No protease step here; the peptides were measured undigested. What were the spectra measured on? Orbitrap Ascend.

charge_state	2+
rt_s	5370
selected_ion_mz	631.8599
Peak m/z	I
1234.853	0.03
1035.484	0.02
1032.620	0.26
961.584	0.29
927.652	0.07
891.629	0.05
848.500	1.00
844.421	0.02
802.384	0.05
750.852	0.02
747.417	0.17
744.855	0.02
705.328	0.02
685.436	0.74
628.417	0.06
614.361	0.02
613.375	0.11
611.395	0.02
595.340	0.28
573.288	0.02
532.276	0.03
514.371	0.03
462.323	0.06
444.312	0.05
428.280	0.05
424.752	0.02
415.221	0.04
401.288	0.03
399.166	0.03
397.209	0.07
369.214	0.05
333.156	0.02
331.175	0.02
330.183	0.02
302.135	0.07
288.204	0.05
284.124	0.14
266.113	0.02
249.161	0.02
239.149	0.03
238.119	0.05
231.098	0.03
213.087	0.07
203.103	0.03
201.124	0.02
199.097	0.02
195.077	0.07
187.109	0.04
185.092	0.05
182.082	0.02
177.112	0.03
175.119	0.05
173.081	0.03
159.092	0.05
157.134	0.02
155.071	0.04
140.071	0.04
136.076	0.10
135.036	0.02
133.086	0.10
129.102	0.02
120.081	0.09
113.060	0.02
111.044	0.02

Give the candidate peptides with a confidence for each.
ETALYGNLILR - secure

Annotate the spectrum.
imm Y at 136.08, y1 at 175.12, a2 at 203.10, b2-H2O at 213.09, b2 at 231.10, b3-H2O at 284.12, y2 at 288.20, b3 at 302.14, b4-H2O at 397.21, y3 at 401.29, b4 at 415.22, y7^2 at 424.75, y4 at 514.37, y5 at 628.42, y6 at 685.44, b8-H2O at 844.42, y7 at 848.50, y8 at 961.58, y9 at 1032.62

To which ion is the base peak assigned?
The peak at m/z 848.500 is the ion y7, which here means the last 7 residues (YGNLILR), charge 1+.

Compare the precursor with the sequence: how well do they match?
Calc. m/z 631.8588, error +1.7 ppm.

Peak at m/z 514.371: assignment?
m/z 514.371, ion y4, the last 4 residues (LILR), charge 1+.

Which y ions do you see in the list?
y1, y2, y3, y4, y5, y6, y7, y8 and y9.